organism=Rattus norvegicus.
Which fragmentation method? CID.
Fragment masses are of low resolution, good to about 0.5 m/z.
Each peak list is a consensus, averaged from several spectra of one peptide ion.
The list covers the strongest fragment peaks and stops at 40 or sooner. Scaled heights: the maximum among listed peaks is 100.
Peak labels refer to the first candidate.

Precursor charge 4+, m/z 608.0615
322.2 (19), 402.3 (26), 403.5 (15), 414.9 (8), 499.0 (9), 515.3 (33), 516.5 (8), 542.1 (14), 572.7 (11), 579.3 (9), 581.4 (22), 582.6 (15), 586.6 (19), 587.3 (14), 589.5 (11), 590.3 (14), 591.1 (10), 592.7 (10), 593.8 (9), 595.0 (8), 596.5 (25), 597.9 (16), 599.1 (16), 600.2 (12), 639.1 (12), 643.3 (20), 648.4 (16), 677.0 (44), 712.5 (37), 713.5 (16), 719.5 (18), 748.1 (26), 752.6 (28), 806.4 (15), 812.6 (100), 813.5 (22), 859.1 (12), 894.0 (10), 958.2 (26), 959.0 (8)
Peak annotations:
322.2	a3 or y5^2
402.3	y3
515.3	y4
596.5	b15^3
643.3	y5
648.4	b11^2
677.0	b17^3
712.5	b12^2
748.1	b13^2
752.6	b19^3
806.4	y6
812.6	b14^2
894.0	b15^2
958.2	b16^2
Likeliest peptide: IHVTMELDREAQAEYQLQVR
ID confidence: 99%
Modified residues: none
Monoisotopic mass: 2428.2169 Da
Share of listed intensity explained: 56%
Bond coverage: 8 of 19
Stretches of unproven order: I1-A11, Q18-V19